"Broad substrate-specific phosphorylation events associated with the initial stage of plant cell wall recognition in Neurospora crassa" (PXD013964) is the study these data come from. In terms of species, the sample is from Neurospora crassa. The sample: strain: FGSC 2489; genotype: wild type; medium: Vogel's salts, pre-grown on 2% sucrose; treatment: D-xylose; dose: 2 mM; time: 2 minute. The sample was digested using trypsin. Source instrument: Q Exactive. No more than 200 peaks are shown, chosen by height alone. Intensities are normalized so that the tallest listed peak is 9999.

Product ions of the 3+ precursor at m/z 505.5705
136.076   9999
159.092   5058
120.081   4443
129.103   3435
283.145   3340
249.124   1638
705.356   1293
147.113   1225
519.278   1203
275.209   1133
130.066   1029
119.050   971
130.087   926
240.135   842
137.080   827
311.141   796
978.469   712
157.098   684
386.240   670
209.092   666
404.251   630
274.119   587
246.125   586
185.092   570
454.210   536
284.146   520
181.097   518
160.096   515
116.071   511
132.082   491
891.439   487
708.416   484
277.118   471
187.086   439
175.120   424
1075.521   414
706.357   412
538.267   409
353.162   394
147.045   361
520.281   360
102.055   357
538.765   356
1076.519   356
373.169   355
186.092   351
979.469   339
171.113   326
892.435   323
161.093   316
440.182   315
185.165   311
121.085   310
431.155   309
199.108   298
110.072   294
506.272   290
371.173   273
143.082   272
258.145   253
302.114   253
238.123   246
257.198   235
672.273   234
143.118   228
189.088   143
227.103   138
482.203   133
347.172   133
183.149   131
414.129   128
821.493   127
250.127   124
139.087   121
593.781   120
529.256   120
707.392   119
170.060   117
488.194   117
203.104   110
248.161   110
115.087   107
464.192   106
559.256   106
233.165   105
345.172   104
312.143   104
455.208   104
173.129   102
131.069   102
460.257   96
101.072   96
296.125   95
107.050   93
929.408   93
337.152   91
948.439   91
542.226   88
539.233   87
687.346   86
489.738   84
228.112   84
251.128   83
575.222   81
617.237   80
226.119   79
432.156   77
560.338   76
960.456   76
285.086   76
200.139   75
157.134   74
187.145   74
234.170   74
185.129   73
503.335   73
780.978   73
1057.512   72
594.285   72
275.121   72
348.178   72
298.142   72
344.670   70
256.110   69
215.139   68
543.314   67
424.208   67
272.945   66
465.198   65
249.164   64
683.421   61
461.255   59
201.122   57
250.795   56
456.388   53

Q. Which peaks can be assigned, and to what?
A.
m/z 147.113: y1+
m/z 275.209: y2+
m/z 404.251: y3+
m/z 519.278: y4+
m/z 705.356: y5+
m/z 891.439: y6+
m/z 978.469: y7+
m/z 489.738: y7++
m/z 1075.521: y8+
m/z 538.267: y8++
m/z 311.141: b2+
m/z 440.182: b3+
m/z 129.103: y1-H2O+
m/z 130.087: y1-NH3+
m/z 257.198: y2-H2O+
m/z 386.240: y3-H2O+
m/z 687.346: y5-H2O+
m/z 344.670: y5-NH3++
m/z 960.456: y7-H2O+
m/z 1057.512: y8-H2O+
m/z 529.256: y8-H2O++
m/z 593.781: y9-H2O++
m/z 283.145: a2+
m/z 157.098: int(PS-CO)
m/z 185.092: int(PS)
m/z 199.108: int(EP-CO)
m/z 209.092: int(EP-H2O)
m/z 227.103: int(EP)
m/z 240.135: int(EK-H2O)
m/z 246.125: int(SW-CO)
m/z 249.124: int(FE-CO)
m/z 256.110: int(SW-H2O)
m/z 258.145: int(EK)
m/z 274.119: int(SW)
m/z 277.118: int(FE)
m/z 302.114: int(WD)
m/z 345.172: int(WW-CO)
m/z 353.162: int(PSW-H2O)
m/z 371.173: int(PSW)
m/z 373.169: int(WW)
m/z 431.155: int(WDE)
m/z 488.194: int(WWD)
m/z 559.256: int(WDEK)
m/z 575.222: int(SWWD)
m/z 617.237: int(WWDE)
m/z 102.055: imm(E)
m/z 120.081: imm(F)
m/z 136.076: imm(Y)
m/z 159.092: imm(W)
m/z 121.085: imm(F) 13C
m/z 137.080: imm(Y) 13C
m/z 160.096: imm(W) 13C
m/z 250.127: int(FE-CO) 13C
m/z 275.121: int(SW) 13C
m/z 284.146: a2+ 13C
m/z 312.143: b2+ 13C
m/z 432.156: int(WDE) 13C
m/z 520.281: y4+ 13C
m/z 538.765: y8++ 13C
m/z 594.285: y9-H2O++ 13C
m/z 706.357: y5+ 13C
m/z 892.435: y6+ 13C
m/z 979.469: y7+ 13C
m/z 1076.519: y8+ 13C

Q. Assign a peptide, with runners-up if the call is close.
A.
1. YFEPSWWDEKK - confident

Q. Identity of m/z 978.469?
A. The m/z 978.469 peak is y7+, meaning the last 7 residues (SWWDEKK), charge 1+.

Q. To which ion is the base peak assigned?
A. That peak, m/z 136.076, is imm(Y): the immonium ion of tyrosine.

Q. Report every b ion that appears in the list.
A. b2 and b3.

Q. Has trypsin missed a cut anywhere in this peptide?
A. The count is 1, after K10.